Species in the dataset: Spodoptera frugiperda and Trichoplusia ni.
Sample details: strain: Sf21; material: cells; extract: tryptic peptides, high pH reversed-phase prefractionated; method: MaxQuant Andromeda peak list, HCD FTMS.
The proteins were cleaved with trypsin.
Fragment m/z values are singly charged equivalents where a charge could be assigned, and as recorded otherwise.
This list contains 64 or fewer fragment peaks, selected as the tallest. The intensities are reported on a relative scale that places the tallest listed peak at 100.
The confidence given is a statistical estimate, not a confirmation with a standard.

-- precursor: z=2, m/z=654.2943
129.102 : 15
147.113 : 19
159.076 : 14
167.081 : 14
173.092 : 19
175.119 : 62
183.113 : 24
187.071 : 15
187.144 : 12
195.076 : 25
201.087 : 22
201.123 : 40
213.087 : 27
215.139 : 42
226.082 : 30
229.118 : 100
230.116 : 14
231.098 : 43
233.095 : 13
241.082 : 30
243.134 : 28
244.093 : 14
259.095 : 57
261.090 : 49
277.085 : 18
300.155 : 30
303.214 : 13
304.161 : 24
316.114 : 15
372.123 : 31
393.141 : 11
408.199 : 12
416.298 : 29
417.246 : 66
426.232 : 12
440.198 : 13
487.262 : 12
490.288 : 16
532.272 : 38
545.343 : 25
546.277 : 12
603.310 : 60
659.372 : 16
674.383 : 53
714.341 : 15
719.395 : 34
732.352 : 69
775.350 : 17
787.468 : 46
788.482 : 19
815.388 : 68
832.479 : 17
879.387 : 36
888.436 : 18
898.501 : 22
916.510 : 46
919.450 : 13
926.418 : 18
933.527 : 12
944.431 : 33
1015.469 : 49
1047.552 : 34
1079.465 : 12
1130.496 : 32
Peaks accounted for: 175.119 [y_1 +R], 304.161 [y_2 +E], 417.246 [y_3 +I], 532.272 [y_4 +D], 603.310 [y_5 +A], 732.352 [y_6 +E], 879.387 [y_7 +M(+15.99)], 440.198 [y_7(2+)], 1079.465 [y_9 +AE], 229.118 [b_2 +LD], 300.155 [b_3 +A], 714.341 [y_6-18], 815.388 [y_7-64], 408.199 [y_7-64(2+)], 944.431 [y_8-64], 1015.469 [y_9-64], 1130.496 [y_10-64], 201.123 [a_2], 316.114 [internal-DAE]
Putative peptide: LDAEM(+15.99)EADIER
Reliability: 99%
Modified residues: oxidation on M5 | Formula: C52H86N14O23S | Calculated mass: 1306.5711 Da | Share of listed intensity explained: 42% | Source protein: non-specific serine/threonine protein kinase (LOC118277583, A0A9R0DGG8) | Position in protein: 506-516 | Taxon: Spodoptera frugiperda